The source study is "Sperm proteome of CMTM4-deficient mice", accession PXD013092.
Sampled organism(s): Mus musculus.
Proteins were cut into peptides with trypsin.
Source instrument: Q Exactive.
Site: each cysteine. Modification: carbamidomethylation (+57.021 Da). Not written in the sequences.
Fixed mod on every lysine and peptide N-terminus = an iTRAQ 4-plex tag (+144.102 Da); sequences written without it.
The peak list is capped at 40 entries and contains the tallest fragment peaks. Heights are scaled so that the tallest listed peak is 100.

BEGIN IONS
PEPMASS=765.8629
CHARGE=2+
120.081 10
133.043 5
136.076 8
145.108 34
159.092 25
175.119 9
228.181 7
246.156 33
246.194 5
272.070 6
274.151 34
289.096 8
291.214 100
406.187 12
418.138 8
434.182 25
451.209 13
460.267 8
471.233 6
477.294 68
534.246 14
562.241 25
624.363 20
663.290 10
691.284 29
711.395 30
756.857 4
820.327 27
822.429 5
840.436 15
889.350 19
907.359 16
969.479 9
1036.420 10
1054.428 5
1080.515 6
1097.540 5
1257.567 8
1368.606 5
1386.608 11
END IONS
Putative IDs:
  ECQEESFWK | near certain
Elemental formula: C62[13C]6H99N15[15N]2O21S
Mass error: +3.2 ppm
Matched intensity: 90%
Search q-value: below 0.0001
Protein match: OCIA domain-containing protein 2 (Ociad2, Q9D8W7)
Protein positions: 45-53
Protein's organism: Mus musculus
Residues whose order the peaks leave open: none
Fragment ions:
imm. F: 120.081
imm. C(cam): 133.043
tag ion: 145.108
imm. W: 159.092
a1: 246.156
b1: 274.151
int. CQ: 289.096
y1: 291.214
a2: 406.187
int. CQE: 418.138
b2: 434.182
y2-NH3: 460.267
y2: 477.294
a3: 534.246
b3: 562.241
y3: 624.363
a4: 663.290
b4: 691.284
y4: 711.395
parent-H2O++: 756.857
b5: 820.327
y5-H2O: 822.429
y5: 840.436
b6-H2O: 889.350
b6: 907.359
y6: 969.479
b7-H2O: 1036.420
b7: 1054.428
y7-NH3: 1080.515
y7: 1097.540
y8: 1257.567